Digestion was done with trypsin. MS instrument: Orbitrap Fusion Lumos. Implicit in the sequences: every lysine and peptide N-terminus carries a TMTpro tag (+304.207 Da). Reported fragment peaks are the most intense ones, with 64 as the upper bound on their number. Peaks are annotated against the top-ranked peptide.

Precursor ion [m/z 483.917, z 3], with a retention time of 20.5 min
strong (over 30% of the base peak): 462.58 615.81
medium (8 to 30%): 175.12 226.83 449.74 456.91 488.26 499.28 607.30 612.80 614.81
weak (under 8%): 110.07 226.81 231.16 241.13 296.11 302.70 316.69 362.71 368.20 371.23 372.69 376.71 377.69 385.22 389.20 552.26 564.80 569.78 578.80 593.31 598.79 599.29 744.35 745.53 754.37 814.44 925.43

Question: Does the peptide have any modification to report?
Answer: Yes, the peptide has oxidation on M8.

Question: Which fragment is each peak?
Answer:
  175.12 y1 +R
  552.26 y4 +VMM[Oxidation]
  231.16 b1++ +R
  316.69 b3++ +GN
  385.22 b4++ +H
  449.74 b5++ +E
  499.28 b6++ +V
  564.80 b7++ +M
  389.20 y3-CH4SO
  488.26 y4-CH4SO
  754.37 y6-CH4SO
  925.43 y8-CH4SO
  376.71 b4-NH3++
  462.58 precursor-CH4SO+++
  110.07 immonium H

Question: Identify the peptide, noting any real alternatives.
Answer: RGNHEVMM[Oxidation]R - 0.90; alternatively RGNHEVM[Oxidation]MR - 0.05
Positional isomers that this scan does not fully resolve.

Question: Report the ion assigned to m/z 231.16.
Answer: m/z 231.16 corresponds to b1++, i.e. the first residue (R), charge 2+.